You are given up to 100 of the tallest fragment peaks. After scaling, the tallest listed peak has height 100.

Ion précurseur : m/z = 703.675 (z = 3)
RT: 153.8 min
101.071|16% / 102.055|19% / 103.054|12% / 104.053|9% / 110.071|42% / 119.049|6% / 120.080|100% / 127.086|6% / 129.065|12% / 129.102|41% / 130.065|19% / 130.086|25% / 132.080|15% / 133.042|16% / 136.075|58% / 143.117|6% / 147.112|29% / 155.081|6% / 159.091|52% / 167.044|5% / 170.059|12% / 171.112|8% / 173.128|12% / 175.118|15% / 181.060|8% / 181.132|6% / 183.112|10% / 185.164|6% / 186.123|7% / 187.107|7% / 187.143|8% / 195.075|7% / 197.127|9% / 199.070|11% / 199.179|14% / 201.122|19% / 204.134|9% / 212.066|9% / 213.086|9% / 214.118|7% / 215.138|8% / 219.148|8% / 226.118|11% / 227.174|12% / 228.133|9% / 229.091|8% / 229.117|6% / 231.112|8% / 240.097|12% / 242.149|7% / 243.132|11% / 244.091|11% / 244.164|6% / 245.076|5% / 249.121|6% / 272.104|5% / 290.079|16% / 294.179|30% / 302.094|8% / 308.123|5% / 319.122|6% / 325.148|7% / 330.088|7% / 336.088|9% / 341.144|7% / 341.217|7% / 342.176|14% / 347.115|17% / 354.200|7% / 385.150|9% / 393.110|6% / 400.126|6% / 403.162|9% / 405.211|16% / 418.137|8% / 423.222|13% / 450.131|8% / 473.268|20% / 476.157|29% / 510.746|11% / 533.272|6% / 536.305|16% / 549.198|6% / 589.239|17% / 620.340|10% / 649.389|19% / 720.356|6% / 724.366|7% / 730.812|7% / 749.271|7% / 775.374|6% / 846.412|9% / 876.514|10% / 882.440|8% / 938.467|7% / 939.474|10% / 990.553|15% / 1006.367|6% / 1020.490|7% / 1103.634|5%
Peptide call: WC[+57.0215]EIC[+57.0215]EQLNNLLLEFK - 99%
Modified residues: carbamidomethylation on C2 and carbamidomethylation on C5 | Formula: C94H145N23O28S2 | Calculated monoisotopic mass: 2108.0071 Da | Matched intensity: 43% | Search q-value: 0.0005 | Source protein: BMA-GLRX-3 (bma-glrx-3, A0A0H5S9R9) | Protein's organism: Brugia malayi | Precursor neutral mass: 2108.003 Da | Order not fixed by the main ion series: W1-C2, E6-Q7, N10-L11
Interpreted peaks: 101.07: immonium Q; 102.06: immonium E; 120.08: immonium F; 129.10: y1-H2O; 130.09: y1-NH3; 133.04: immonium C(cam); 147.11: y1; 159.09: immonium W; 294.18: y2; 319.12: a2; 341.22: int(NLL); 342.18: int(LNN); 347.12: b2; 385.15: int(C[+57.0215]EI-H2O); 400.13: int(C[+57.0215]EQ-H2O); 403.16: int(C[+57.0215]EI); 405.21: y3-H2O; 418.14: int(C[+57.0215]EQ); 423.22: y3; 476.16: b3; 536.31: y4; 589.24: b4; 649.39: y5; 749.27: b5; 876.51: y7; 990.55: y8; 1006.37: b7; 1103.63: y9

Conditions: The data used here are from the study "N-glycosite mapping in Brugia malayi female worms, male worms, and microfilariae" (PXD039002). Species of origin: Brugia malayi. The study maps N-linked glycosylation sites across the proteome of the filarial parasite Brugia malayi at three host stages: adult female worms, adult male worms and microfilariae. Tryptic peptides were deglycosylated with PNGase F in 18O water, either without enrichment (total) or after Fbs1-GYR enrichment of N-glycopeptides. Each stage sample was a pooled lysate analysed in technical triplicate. Sample conditions: material: microfilariae; time: microfilariae; treatment: PNGase F deglycosylation in 18O water; extract: total tryptic peptides (no enrichment). Digestion: trypsin. Spectra from Q Exactive, fragmentation method HCD.